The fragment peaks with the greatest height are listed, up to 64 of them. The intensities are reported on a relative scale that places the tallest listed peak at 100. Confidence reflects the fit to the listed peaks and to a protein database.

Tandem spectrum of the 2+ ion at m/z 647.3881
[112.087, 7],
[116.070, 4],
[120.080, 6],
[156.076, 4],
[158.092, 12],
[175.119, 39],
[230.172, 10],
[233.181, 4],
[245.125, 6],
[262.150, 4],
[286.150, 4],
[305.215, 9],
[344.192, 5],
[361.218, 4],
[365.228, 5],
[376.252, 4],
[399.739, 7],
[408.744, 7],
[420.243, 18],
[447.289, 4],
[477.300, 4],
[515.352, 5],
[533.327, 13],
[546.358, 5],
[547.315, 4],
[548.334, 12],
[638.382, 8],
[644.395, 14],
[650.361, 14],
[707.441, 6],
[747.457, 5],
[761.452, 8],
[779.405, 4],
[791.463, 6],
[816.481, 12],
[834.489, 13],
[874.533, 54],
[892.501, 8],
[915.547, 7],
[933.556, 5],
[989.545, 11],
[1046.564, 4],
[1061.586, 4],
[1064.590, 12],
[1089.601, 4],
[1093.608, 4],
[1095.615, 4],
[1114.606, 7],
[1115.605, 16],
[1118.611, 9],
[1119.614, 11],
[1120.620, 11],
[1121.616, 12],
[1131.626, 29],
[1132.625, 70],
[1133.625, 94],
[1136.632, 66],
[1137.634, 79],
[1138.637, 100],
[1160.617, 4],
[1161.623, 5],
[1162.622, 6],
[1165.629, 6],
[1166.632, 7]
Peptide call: (tmtpro)-DILTSVVSR
Probability: 99%
Not ruled out: none in contention
PTMs: a TMTpro tag on the N-terminus; Calculated mass: 1292.7625 Da; Precursor error: -0.6 ppm; Matched intensity: 25%; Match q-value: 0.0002; Protein: Transcriptional adapter 1 (TADA1, Q96BN2); Protein's organism: Homo sapiens; Residues whose order the peaks leave open: L3-T4
Peaks accounted for: 112.087 = R-NH3 immonium, 158.092 = y1-NH3, 175.119 = y1, 245.125 = y2-NH3, 262.150 = y2, 305.215 = cleaved tag, 344.192 = y3-NH3, 361.218 = y3, 420.243 = b1, 533.327 = b2, 547.315 = y5, 638.382 = p-H2O^2, 747.457 = b4, 761.452 = y7, 816.481 = b5-H2O, 834.489 = b5, 874.533 = y8, 915.547 = b6-H2O, 933.556 = b6

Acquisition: Biological source: Homo sapiens. Proteins were proteolysed with trypsin. Method used for fragmentation: HCD.